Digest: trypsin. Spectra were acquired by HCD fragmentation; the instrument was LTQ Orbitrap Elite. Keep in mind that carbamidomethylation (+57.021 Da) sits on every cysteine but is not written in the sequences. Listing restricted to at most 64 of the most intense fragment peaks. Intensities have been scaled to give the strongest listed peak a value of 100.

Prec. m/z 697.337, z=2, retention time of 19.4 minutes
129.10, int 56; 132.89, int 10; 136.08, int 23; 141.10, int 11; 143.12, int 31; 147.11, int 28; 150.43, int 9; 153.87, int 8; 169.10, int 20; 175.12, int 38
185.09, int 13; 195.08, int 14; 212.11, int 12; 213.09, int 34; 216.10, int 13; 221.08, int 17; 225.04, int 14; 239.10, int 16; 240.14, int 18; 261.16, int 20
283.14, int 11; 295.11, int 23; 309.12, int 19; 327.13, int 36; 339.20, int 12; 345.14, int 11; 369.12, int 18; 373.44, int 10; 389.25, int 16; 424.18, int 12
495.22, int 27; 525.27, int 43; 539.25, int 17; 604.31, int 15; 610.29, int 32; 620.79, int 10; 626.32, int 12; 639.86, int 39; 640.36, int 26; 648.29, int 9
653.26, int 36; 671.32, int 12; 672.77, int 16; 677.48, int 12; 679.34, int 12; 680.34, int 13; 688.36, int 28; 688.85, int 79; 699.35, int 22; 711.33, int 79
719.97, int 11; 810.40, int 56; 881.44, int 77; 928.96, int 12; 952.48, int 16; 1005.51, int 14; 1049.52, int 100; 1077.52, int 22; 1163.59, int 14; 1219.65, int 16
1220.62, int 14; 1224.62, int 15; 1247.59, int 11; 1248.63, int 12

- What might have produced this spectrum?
  1. ETNPAAVTADYNK | confident, 99%

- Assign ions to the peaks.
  [(147.11, "y1"), (261.16, "y2"), (539.25, "y4"), (610.29, "y5"), (711.33, "y6"), (810.40, "y7"), (881.44, "y8"), (952.48, "y9"), (1049.52, "y10"), (525.27, "y10^2"), (1163.59, "y11"), (345.14, "b3"), (129.10, "y1-H2O"), (1247.59, "y12-NH3"), (213.09, "b2-H2O"), (327.13, "b3-H2O"), (424.18, "b4-H2O"), (495.22, "b5-H2O"), (141.10, "internal-PA-CO"), (169.10, "internal-PA"), (212.11, "internal-NP"), (216.10, "internal-TN"), (240.14, "internal-PAA"), (283.14, "internal-NPA"), (339.20, "internal-PAAV"), (136.08, "imm. Y")]

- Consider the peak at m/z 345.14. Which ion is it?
  Identity of m/z 345.14: b3 - the first 3 residues (ETN), charge 1+.

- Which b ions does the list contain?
  b3.

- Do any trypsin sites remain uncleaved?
  There are none.